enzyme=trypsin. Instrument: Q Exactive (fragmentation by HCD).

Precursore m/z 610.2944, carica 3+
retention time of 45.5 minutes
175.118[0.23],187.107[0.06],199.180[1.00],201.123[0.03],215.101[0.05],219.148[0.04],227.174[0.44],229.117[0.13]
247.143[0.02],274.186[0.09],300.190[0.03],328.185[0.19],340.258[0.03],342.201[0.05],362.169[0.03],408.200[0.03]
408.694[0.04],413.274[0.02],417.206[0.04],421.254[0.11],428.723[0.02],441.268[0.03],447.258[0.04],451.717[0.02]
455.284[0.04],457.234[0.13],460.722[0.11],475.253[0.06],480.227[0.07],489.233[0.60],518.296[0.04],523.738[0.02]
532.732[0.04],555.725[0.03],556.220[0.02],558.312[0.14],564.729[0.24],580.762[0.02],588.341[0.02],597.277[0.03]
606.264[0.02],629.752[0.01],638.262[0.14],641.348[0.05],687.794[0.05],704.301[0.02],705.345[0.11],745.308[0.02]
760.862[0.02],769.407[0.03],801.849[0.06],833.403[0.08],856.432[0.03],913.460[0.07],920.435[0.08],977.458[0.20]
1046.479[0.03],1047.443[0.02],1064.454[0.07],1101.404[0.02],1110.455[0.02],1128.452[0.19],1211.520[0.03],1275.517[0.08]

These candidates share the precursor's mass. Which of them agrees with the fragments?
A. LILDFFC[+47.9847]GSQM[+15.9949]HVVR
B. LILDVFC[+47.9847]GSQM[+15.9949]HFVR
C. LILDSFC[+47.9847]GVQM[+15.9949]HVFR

The answer is B.

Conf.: 0.90
Identified fragments:
y1	175.118
DV-CO internal	187.107
a2	199.180
LD-CO internal	201.123
DV internal	215.101
VF-CO internal	219.148
b2	227.174
LD internal	229.117
VF internal	247.143
y2	274.186
LDV internal	328.185
b3	340.258
ILD internal	342.201
DVF internal	362.169
y6-NH3^2+	408.694
y6^2+	417.206
y3	421.254
y7-CH4SO^2+	428.723
ILDV internal	441.268
y7-H2O^2+	451.717
b4	455.284
y8-CH4SO^2+	457.234
y7^2+	460.722
LDVF internal	475.253
y8-H2O^2+	480.227
y8^2+	489.233
y9-CH4SO^2+	532.732
y9-H2O^2+	555.725
y9-NH3^2+	556.220
y4	558.312
y9^2+	564.729
y10-CH4SO^2+	606.264
y10-NH3^2+	629.752
y10^2+	638.262
y5-CH4SO	641.348
y11^2+	687.794
y5	705.345
y12^2+	745.308
y6-CH4SO	769.407
y13^2+	801.849
y6	833.403
y8-CH4SO	913.460
y7	920.435
y8	977.458
y9-CH4SO	1064.454
y9	1128.452
y10-CH4SO	1211.520
y10	1275.517